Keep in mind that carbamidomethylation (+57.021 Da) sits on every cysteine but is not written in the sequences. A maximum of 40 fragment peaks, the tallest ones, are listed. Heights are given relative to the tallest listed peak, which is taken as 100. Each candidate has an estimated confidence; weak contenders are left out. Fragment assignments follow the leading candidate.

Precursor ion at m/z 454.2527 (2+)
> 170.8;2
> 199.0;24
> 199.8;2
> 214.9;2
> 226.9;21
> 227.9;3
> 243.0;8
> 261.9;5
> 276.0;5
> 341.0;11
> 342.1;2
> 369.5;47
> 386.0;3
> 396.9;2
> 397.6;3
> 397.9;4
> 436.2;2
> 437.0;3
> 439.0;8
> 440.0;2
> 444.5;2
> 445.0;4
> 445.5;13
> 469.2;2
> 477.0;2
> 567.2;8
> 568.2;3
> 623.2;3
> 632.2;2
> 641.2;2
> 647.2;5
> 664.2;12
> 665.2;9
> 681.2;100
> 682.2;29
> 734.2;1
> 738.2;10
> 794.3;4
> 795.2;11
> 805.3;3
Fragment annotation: 276.0: y2, 439.0: y3, 567.2: y4, 681.2: y5, 794.3: y6, 397.6: y6^2, 226.9: b2, 469.2: b4, 632.2: b5, 664.2: y5-NH3, 199.0: a2, 341.0: b3 or y5^2, 445.0: precursor-H2O^2, 440.0: y3 iso1, 568.2: y4 iso1, 682.2: y5 iso1
Likeliest peptide: IINQYTR
Reliability: 0.99
Molecular formula: C40H66N12O12 | Calculated monoisotopic mass: 906.4923 Da | Precursor mass error: -1.6 ppm | Bonds covered: 5 of 6 | Measured neutral mass: 906.491 Da | Order taken from the database: T6-R7

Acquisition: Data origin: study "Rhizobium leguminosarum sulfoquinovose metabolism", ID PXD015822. The sample is from Rhizobium cf. leguminosarum. Conditions of this sample: material: whole cell lysate; treatment: sulfoquinovose. For digestion, trypsin was used. Which instrument and fragmentation? LTQ Orbitrap Elite and CID. Fragment masses are of low resolution, good to about 0.5 m/z.